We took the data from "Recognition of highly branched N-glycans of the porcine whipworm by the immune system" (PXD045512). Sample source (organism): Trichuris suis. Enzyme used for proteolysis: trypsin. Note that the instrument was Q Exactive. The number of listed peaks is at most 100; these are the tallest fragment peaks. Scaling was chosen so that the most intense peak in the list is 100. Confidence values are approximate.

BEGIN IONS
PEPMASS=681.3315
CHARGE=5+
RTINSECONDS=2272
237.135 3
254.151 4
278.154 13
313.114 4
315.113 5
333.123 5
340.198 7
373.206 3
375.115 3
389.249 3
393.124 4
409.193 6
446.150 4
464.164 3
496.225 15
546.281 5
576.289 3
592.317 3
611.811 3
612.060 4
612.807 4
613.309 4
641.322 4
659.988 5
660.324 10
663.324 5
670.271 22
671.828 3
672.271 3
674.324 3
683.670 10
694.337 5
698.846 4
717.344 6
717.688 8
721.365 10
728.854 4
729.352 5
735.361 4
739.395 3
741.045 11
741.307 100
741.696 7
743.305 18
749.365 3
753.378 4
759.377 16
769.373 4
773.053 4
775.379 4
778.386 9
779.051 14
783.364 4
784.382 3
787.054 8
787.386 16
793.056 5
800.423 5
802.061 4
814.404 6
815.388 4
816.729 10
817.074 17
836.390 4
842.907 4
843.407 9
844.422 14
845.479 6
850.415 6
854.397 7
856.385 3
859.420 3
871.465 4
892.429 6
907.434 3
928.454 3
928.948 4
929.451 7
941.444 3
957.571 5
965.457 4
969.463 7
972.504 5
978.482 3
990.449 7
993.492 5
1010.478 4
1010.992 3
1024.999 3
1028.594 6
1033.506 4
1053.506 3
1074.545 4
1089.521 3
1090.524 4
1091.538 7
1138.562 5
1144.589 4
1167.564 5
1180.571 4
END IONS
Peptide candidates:
#1 TAPNKFEALATHDTMVEVHGALNTIAC[+71.0371]SMMK	0.90
PTMs: propionamide on C27
Elemental formula: C145H236N40O46S4
Error: -0.9 ppm
Backbone bonds with an ion: 17 of 30
Observed mass: 3401.621 Da
Assigned peaks:
  278.154 y2
  315.113 int(AC[+71.0371]S-H2O)
  333.123 int(AC[+71.0371]S)
  340.198 int(PNK)
  375.115 int(C[+71.0371]SM-H2O)
  393.124 int(C[+71.0371]SM)
  409.193 y3
  464.164 int(AC[+71.0371]SM)
  496.225 y4
  641.322 b12++
  670.271 y5
  698.846 b13++
  717.344 b20+++
  741.307 y6
  749.365 b14++
  816.729 b23+++
  836.390 y7-H2O
  850.415 b24+++
  854.397 y7
  859.420 b8
  928.948 b17++
  929.451 b17++ 13C
  969.463 b18-H2O++
  972.504 b9
  978.482 b18++
  1144.589 b11
  1167.564 b22++